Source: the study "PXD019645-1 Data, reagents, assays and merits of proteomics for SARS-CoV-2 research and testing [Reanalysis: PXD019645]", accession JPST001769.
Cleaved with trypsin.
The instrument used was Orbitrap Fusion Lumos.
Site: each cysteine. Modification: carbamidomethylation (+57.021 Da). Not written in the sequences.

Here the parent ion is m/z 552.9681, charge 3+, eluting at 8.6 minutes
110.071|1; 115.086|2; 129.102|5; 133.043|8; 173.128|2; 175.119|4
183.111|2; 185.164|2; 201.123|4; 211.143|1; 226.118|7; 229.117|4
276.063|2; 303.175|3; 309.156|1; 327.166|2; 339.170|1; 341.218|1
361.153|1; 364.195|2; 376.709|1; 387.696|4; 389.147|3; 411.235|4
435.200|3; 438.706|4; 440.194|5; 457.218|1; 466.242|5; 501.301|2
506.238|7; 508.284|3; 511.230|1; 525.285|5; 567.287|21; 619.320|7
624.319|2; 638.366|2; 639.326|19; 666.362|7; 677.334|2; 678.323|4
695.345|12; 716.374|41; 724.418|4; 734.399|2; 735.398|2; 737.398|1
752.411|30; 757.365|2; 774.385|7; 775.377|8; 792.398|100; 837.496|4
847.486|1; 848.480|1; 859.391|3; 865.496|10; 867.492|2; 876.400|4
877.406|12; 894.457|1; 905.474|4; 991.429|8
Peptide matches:
#1 KAPGGPMLLPQTYGAR	0.99
Modifications: none | Theoretical neutral mass: 1655.8817 Da | Precursor mass error: +0.4 ppm | Share of listed intensity explained: 64% | Cleavages seen: 10 of 15 | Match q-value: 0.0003 | Precursor neutral mass: 1655.882 Da
Ion assignments: y1 (175.119), y3 (303.175), y4 (466.242), y5 (567.287), y6 (695.345), y7 (792.398), y8 (905.474), b5 (411.235), b6 (508.284), b7 (639.326), b8 (752.411), b8^2+ (376.709), b9 (865.496), y6-H2O (677.334), y6-NH3 (678.323), y6-H2O^2+ (339.170), y7-H2O (774.385), y7-NH3 (775.377), y7-H2O^2+ (387.696), b2-NH3 (183.111), b8-H2O (734.399), b9-H2O (847.486), a8 (724.418), a9 (837.496), internal LP (211.143), internal PQ (226.118), internal PGGP (309.156), internal PQT (327.166), internal PGGPM (440.194)